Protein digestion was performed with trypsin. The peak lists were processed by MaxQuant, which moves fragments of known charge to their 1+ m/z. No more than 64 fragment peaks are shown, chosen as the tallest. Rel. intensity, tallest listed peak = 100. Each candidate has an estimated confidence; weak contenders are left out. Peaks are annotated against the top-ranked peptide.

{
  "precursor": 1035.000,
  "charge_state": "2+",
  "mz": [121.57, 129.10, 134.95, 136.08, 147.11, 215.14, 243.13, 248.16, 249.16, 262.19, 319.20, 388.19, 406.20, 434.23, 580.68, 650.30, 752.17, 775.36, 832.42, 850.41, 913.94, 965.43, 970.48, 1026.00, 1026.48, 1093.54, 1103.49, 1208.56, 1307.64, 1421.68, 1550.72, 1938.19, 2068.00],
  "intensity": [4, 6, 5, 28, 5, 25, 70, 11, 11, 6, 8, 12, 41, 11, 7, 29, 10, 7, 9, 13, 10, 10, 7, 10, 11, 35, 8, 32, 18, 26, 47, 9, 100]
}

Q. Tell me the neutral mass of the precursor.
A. The m/z less the proton mass (1.00728), all multiplied by 2, is 2067.985 Da.

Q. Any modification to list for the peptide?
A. No, nothing to report.

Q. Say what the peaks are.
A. y1-H2O (129.10), immonium Y (136.08), y1 (147.11), a2 (215.14), b2 (243.13), y2 (248.16), y3 (319.20), b3-H2O (388.19), b3 (406.20), y4 (434.23), y6 (650.30), y15^2 (832.42), y8 (850.41), y16^2 (913.94), y9 (965.43), y17^2 (970.48), precursor-H2O^2 (1026.00), precursor-NH3^2 (1026.48), y10 (1093.54), y11 (1208.56), y12 (1307.64), y13 (1421.68), y14 (1550.72)

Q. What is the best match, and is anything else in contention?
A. ELYIENVDKDTVSEDATK (near certain)

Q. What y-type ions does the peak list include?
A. y1, y2, y3, y4, y6, y8, y9, y10, y11, y12, y13, y14, y15, y16 and y17.